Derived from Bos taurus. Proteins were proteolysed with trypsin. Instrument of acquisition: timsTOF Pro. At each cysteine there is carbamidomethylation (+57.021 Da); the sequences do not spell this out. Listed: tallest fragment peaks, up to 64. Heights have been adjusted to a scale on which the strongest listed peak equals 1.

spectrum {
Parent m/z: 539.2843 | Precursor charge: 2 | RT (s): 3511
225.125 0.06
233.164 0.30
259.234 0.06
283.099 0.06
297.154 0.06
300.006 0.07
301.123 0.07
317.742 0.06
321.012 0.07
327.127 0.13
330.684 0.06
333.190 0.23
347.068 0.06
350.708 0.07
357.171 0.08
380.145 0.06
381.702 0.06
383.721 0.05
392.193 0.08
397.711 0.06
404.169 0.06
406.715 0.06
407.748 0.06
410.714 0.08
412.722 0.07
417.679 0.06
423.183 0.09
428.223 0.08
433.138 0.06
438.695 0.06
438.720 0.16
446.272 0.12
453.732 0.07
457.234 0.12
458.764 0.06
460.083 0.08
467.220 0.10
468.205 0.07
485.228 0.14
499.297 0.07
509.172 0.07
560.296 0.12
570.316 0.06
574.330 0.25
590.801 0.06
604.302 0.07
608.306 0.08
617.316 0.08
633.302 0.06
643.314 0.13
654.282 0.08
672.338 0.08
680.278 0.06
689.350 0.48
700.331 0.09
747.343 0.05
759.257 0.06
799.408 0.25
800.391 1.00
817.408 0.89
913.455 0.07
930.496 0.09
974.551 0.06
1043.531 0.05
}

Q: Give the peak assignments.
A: 800.391 is y_7-NH3+ | 817.408 is y_7+ | 689.350 is y_6+ | 233.164 is a_2+ | 799.408 is y_7-H2O+ | 574.330 is y_5+ | 333.190 is y_2+ | 446.272 is y_3+ | 457.234 is y_8-NH3++ | 930.496 is y_8+ | 428.223 is int(GALW) | 357.171 is int(LQD) | 672.338 is y_6-NH3+ | 499.297 is y_4-H2O+ | 913.455 is b_8-H2O+

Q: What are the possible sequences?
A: {"FLQDGALWK": "near certain, 99%"}